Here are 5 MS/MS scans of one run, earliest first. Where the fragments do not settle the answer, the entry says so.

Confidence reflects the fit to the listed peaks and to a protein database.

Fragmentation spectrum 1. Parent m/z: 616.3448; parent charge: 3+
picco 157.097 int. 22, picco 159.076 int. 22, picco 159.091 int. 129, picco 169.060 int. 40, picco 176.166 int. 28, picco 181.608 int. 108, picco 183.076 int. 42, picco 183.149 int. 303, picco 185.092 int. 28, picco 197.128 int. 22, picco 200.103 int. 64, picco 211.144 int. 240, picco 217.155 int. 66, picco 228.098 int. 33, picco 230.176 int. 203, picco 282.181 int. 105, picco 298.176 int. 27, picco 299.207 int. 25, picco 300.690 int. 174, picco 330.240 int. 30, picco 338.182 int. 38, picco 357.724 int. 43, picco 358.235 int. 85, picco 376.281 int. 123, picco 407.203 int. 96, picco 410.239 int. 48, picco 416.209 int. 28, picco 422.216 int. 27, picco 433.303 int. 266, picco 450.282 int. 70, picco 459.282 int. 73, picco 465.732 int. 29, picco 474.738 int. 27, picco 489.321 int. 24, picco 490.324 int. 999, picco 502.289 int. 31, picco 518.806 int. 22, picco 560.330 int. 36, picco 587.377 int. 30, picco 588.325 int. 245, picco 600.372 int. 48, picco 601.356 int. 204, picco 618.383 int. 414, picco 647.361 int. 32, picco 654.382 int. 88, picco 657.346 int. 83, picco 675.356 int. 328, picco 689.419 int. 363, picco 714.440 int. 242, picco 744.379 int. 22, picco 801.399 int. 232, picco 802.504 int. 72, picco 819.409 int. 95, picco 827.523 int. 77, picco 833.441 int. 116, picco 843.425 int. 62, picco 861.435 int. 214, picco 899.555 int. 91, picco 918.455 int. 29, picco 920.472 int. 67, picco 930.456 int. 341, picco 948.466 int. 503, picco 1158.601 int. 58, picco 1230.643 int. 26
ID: [+229.1629]-QTESWSPLAQGGK[+229.1629]
Est. probability: 99%
Peak assignments:
picco 157.097 int. 22 (internal SP-CO), picco 159.076 int. 22 (n/a), picco 159.091 int. 129 (imm W), picco 169.060 int. 40 (n/a), picco 176.166 int. 28 (n/a), picco 181.608 int. 108 (n/a), picco 183.076 int. 42 (n/a), picco 183.149 int. 303 (internal PL-CO), picco 185.092 int. 28 (internal SP), picco 197.128 int. 22 (n/a), picco 200.103 int. 64 (internal AQ), picco 211.144 int. 240 (internal PL), picco 217.155 int. 66 (y2++), picco 228.098 int. 33 (n/a), picco 230.176 int. 203 (n/a), picco 282.181 int. 105 (internal PLA), picco 298.176 int. 27 (internal SPL), picco 299.207 int. 25 (n/a), picco 300.690 int. 174 (n/a), picco 330.240 int. 30 (a1+), picco 338.182 int. 38 (n/a), picco 357.724 int. 43 (n/a), picco 358.235 int. 85 (b1+), picco 376.281 int. 123 (y1+), picco 407.203 int. 96 (n/a), picco 410.239 int. 48 (n/a), picco 416.209 int. 28 (n/a), picco 422.216 int. 27 (n/a), picco 433.303 int. 266 (y2+), picco 450.282 int. 70 (y7++), picco 459.282 int. 73 (b2+), picco 465.732 int. 29 (n/a), picco 474.738 int. 27 (n/a), picco 489.321 int. 24 (n/a), picco 490.324 int. 999 (y3+), picco 502.289 int. 31 (n/a), picco 518.806 int. 22 (n/a), picco 560.330 int. 36 (a3+), picco 587.377 int. 30 (n/a), picco 588.325 int. 245 (b3+), picco 600.372 int. 48 (y4-H2O+), picco 601.356 int. 204 (y4-NH3+), picco 618.383 int. 414 (y4+), picco 647.361 int. 32 (a4+), picco 654.382 int. 88 (n/a), picco 657.346 int. 83 (b4-H2O+), picco 675.356 int. 328 (b4+), picco 689.419 int. 363 (y5+), picco 714.440 int. 242 (n/a), picco 744.379 int. 22 (n/a), picco 801.399 int. 232 (n/a), picco 802.504 int. 72 (y6+), picco 819.409 int. 95 (n/a), picco 827.523 int. 77 (n/a), picco 833.441 int. 116 (a5+), picco 843.425 int. 62 (b5-H2O+), picco 861.435 int. 214 (b5+), picco 899.555 int. 91 (y7+), picco 918.455 int. 29 (n/a), picco 920.472 int. 67 (a6+), picco 930.456 int. 341 (b6-H2O+), picco 948.466 int. 503 (b6+), picco 1158.601 int. 58 (b8+), picco 1230.643 int. 26 (n/a)

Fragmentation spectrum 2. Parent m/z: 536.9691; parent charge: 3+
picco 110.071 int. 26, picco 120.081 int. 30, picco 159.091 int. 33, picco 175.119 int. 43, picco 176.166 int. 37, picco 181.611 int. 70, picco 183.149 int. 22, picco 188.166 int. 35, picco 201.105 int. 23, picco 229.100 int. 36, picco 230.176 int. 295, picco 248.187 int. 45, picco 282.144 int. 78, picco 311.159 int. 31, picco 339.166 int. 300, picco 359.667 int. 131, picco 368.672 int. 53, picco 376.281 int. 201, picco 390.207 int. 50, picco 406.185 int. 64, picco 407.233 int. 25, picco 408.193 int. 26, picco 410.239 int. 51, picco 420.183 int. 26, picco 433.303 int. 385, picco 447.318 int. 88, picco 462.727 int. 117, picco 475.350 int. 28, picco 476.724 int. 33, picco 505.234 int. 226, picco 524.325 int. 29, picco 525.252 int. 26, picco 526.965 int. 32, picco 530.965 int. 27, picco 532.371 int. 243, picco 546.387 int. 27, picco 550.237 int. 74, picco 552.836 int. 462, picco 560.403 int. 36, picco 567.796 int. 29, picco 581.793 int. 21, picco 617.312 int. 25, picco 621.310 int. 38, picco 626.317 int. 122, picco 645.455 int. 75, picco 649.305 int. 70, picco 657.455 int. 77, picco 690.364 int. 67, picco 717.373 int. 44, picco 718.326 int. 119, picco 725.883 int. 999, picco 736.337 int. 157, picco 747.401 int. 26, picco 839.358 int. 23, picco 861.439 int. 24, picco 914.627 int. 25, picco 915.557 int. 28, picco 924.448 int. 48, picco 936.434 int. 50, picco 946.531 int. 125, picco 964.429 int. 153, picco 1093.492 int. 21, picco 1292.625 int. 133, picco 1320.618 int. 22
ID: none found

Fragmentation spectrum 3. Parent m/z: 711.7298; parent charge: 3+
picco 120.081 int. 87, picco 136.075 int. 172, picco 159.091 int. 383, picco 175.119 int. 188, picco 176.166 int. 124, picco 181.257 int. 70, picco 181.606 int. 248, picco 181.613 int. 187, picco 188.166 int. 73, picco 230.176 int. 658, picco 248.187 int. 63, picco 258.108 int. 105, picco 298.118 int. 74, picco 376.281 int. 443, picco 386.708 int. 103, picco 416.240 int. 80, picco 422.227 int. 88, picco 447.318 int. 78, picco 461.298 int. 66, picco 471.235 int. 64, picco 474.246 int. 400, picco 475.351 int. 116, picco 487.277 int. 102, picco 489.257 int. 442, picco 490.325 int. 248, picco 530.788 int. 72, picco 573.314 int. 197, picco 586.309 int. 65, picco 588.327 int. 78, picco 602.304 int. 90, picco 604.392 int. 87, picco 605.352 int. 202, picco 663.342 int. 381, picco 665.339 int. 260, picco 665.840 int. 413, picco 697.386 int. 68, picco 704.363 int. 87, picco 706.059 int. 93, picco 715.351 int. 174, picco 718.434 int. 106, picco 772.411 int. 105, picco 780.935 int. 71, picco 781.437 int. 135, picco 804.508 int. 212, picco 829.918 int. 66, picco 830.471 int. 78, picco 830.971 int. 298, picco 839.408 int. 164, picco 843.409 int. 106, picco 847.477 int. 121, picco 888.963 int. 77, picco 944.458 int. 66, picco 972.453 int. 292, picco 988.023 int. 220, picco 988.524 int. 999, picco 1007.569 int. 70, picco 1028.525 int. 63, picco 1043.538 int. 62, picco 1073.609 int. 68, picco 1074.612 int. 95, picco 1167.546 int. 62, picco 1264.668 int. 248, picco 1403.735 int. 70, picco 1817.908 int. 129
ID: [+229.1629]-Q[+0.9840]DVPSFRPGDTVEVK[+229.1629]
Est. probability: 98%
Peak assignments:
picco 120.081 int. 87 (imm F), picco 136.075 int. 172 (n/a), picco 159.091 int. 383 (n/a), picco 175.119 int. 188 (n/a), picco 176.166 int. 124 (n/a), picco 181.257 int. 70 (n/a), picco 181.606 int. 248 (n/a), picco 181.613 int. 187 (n/a), picco 188.166 int. 73 (n/a), picco 230.176 int. 658 (n/a), picco 248.187 int. 63 (n/a), picco 258.108 int. 105 (n/a), picco 298.118 int. 74 (n/a), picco 376.281 int. 443 (y1+), picco 386.708 int. 103 (n/a), picco 416.240 int. 80 (n/a), picco 422.227 int. 88 (n/a), picco 447.318 int. 78 (n/a), picco 461.298 int. 66 (n/a), picco 471.235 int. 64 (n/a), picco 474.246 int. 400 (b2+), picco 475.351 int. 116 (y2+), picco 487.277 int. 102 (n/a), picco 489.257 int. 442 (n/a), picco 490.325 int. 248 (n/a), picco 530.788 int. 72 (b7++), picco 573.314 int. 197 (b3+), picco 586.309 int. 65 (n/a), picco 588.327 int. 78 (n/a), picco 602.304 int. 90 (n/a), picco 604.392 int. 87 (y3+), picco 605.352 int. 202 (n/a), picco 663.342 int. 381 (n/a), picco 665.339 int. 260 (b10++), picco 665.840 int. 413 (b10++ iso1), picco 697.386 int. 68 (n/a), picco 704.363 int. 87 (n/a), picco 706.059 int. 93 (p-NH3+++), picco 715.351 int. 174 (n/a), picco 718.434 int. 106 (n/a), picco 772.411 int. 105 (n/a), picco 780.935 int. 71 (y12++), picco 781.437 int. 135 (n/a), picco 804.508 int. 212 (y5+), picco 829.918 int. 66 (b13++), picco 830.471 int. 78 (y13++), picco 830.971 int. 298 (n/a), picco 839.408 int. 164 (n/a), picco 843.409 int. 106 (n/a), picco 847.477 int. 121 (n/a), picco 888.963 int. 77 (n/a), picco 944.458 int. 66 (n/a), picco 972.453 int. 292 (n/a), picco 988.023 int. 220 (n/a), picco 988.524 int. 999 (n/a), picco 1007.569 int. 70 (n/a), picco 1028.525 int. 63 (n/a), picco 1043.538 int. 62 (b7-NH3+), picco 1073.609 int. 68 (y8+), picco 1074.612 int. 95 (n/a), picco 1167.546 int. 62 (n/a), picco 1264.668 int. 248 (n/a), picco 1403.735 int. 70 (n/a), picco 1817.908 int. 129 (n/a)

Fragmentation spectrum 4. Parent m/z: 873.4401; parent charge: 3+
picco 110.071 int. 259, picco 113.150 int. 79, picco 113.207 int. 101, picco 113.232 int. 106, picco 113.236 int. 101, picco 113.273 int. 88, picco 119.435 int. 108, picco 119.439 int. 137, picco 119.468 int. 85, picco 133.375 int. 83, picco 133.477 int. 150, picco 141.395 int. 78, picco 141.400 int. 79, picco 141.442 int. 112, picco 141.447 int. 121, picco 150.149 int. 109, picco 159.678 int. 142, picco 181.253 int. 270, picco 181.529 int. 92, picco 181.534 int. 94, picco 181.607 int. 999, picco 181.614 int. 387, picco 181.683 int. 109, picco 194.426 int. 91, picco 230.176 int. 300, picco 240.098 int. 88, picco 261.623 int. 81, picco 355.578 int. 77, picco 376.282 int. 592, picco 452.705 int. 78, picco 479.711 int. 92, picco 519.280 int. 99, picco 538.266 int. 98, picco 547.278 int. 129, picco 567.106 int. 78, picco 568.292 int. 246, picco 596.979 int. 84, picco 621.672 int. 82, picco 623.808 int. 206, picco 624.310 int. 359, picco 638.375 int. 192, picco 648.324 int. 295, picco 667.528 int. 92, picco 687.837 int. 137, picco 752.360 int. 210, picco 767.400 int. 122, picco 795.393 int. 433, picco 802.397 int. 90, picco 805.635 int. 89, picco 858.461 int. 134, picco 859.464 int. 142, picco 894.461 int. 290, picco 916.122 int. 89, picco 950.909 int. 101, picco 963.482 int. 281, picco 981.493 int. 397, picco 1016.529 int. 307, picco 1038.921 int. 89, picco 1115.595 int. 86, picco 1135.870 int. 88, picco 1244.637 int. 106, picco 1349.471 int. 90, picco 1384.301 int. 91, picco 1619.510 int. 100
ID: [+229.1629]-D[-18.0106]GYTFVSHQQEVGTGYFDK[+229.1629]
Est. probability: 85%
Peak assignments:
picco 110.071 int. 259 (imm H), picco 113.150 int. 79 (n/a), picco 113.207 int. 101 (n/a), picco 113.232 int. 106 (n/a), picco 113.236 int. 101 (n/a), picco 113.273 int. 88 (n/a), picco 119.435 int. 108 (n/a), picco 119.439 int. 137 (n/a), picco 119.468 int. 85 (n/a), picco 133.375 int. 83 (n/a), picco 133.477 int. 150 (n/a), picco 141.395 int. 78 (n/a), picco 141.400 int. 79 (n/a), picco 141.442 int. 112 (n/a), picco 141.447 int. 121 (n/a), picco 150.149 int. 109 (n/a), picco 159.678 int. 142 (n/a), picco 181.253 int. 270 (n/a), picco 181.529 int. 92 (n/a), picco 181.534 int. 94 (n/a), picco 181.607 int. 999 (n/a), picco 181.614 int. 387 (n/a), picco 181.683 int. 109 (n/a), picco 194.426 int. 91 (n/a), picco 230.176 int. 300 (n/a), picco 240.098 int. 88 (n/a), picco 261.623 int. 81 (n/a), picco 355.578 int. 77 (n/a), picco 376.282 int. 592 (y1+), picco 452.705 int. 78 (n/a), picco 479.711 int. 92 (n/a), picco 519.280 int. 99 (a3+), picco 538.266 int. 98 (n/a), picco 547.278 int. 129 (b3+), picco 567.106 int. 78 (n/a), picco 568.292 int. 246 (n/a), picco 596.979 int. 84 (n/a), picco 621.672 int. 82 (n/a), picco 623.808 int. 206 (b9++), picco 624.310 int. 359 (n/a), picco 638.375 int. 192 (y3+), picco 648.324 int. 295 (b4+), picco 667.528 int. 92 (n/a), picco 687.837 int. 137 (b10++), picco 752.360 int. 210 (b11++), picco 767.400 int. 122 (a5+), picco 795.393 int. 433 (b5+), picco 802.397 int. 90 (n/a), picco 805.635 int. 89 (n/a), picco 858.461 int. 134 (y5+), picco 859.464 int. 142 (y5+ iso1), picco 894.461 int. 290 (b6+), picco 916.122 int. 89 (n/a), picco 950.909 int. 101 (n/a), picco 963.482 int. 281 (b7-H2O+), picco 981.493 int. 397 (b7+), picco 1016.529 int. 307 (y7+), picco 1038.921 int. 89 (n/a), picco 1115.595 int. 86 (y8+), picco 1135.870 int. 88 (n/a), picco 1244.637 int. 106 (y9+), picco 1349.471 int. 90 (n/a), picco 1384.301 int. 91 (n/a), picco 1619.510 int. 100 (n/a)

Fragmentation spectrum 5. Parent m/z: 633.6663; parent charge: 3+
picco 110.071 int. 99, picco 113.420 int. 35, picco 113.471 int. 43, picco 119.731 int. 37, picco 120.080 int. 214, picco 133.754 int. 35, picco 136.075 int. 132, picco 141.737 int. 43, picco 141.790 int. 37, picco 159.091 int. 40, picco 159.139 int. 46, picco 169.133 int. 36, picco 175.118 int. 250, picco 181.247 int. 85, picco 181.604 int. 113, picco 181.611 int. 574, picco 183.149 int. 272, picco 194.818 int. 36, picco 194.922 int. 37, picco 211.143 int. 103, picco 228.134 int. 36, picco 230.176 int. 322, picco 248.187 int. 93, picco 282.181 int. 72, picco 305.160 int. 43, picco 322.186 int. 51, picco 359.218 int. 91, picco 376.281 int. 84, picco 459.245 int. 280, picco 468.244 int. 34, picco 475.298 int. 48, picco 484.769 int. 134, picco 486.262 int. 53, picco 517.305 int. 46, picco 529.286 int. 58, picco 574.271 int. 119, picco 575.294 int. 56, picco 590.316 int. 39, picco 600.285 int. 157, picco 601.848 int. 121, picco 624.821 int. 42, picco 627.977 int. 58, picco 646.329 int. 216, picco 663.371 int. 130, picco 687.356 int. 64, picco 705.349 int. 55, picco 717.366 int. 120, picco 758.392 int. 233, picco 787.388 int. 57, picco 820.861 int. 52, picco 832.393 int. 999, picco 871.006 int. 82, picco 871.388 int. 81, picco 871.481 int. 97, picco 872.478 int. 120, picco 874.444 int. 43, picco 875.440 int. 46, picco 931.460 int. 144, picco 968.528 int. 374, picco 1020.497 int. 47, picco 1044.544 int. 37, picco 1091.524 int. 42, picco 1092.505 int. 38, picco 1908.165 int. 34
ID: [+229.1629]-ETS[+27.9949]AADVPLAIDHFR
Est. probability: 50%
Not ruled out: [+229.1629]-ET[+27.9949]SAADVPLAIDHFR (35%)
Peak assignments under the best match:
picco 110.071 int. 99 (imm H), picco 113.420 int. 35 (n/a), picco 113.471 int. 43 (n/a), picco 119.731 int. 37 (n/a), picco 120.080 int. 214 (imm F), picco 133.754 int. 35 (n/a), picco 136.075 int. 132 (n/a), picco 141.737 int. 43 (n/a), picco 141.790 int. 37 (n/a), picco 159.091 int. 40 (n/a), picco 159.139 int. 46 (n/a), picco 169.133 int. 36 (n/a), picco 175.118 int. 250 (y1+), picco 181.247 int. 85 (n/a), picco 181.604 int. 113 (n/a), picco 181.611 int. 574 (n/a), picco 183.149 int. 272 (internal PL-CO), picco 194.818 int. 36 (n/a), picco 194.922 int. 37 (n/a), picco 211.143 int. 103 (internal PL), picco 228.134 int. 36 (n/a), picco 230.176 int. 322 (n/a), picco 248.187 int. 93 (n/a), picco 282.181 int. 72 (internal PLA), picco 305.160 int. 43 (y2-NH3+), picco 322.186 int. 51 (y2+), picco 359.218 int. 91 (b1+), picco 376.281 int. 84 (n/a), picco 459.245 int. 280 (y3+), picco 468.244 int. 34 (n/a), picco 475.298 int. 48 (n/a), picco 484.769 int. 134 (y8++), picco 486.262 int. 53 (n/a), picco 517.305 int. 46 (n/a), picco 529.286 int. 58 (n/a), picco 574.271 int. 119 (y4+), picco 575.294 int. 56 (b3+), picco 590.316 int. 39 (n/a), picco 600.285 int. 157 (n/a), picco 601.848 int. 121 (n/a), picco 624.821 int. 42 (n/a), picco 627.977 int. 58 (n/a), picco 646.329 int. 216 (b4+), picco 663.371 int. 130 (n/a), picco 687.356 int. 64 (y5+), picco 705.349 int. 55 (n/a), picco 717.366 int. 120 (b5+), picco 758.392 int. 233 (y6+), picco 787.388 int. 57 (n/a), picco 820.861 int. 52 (n/a), picco 832.393 int. 999 (b6+), picco 871.006 int. 82 (n/a), picco 871.388 int. 81 (n/a), picco 871.481 int. 97 (y7+), picco 872.478 int. 120 (n/a), picco 874.444 int. 43 (n/a), picco 875.440 int. 46 (n/a), picco 931.460 int. 144 (b7+), picco 968.528 int. 374 (y8+), picco 1020.497 int. 47 (n/a), picco 1044.544 int. 37 (n/a), picco 1091.524 int. 42 (n/a), picco 1092.505 int. 38 (n/a), picco 1908.165 int. 34 (n/a)

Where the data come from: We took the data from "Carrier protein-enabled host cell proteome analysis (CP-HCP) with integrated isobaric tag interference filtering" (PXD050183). This one is from Escherichia coli. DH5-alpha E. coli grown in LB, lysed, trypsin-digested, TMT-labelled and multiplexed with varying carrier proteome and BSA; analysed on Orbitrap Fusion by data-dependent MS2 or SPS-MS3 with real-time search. Recorded for this sample: strain: DH5-alpha; material: cell lysate digest; medium: LB broth. Digestion of the proteins employed trypsin. Acquisition details: instrument Orbitrap Fusion, fragmentation HCD.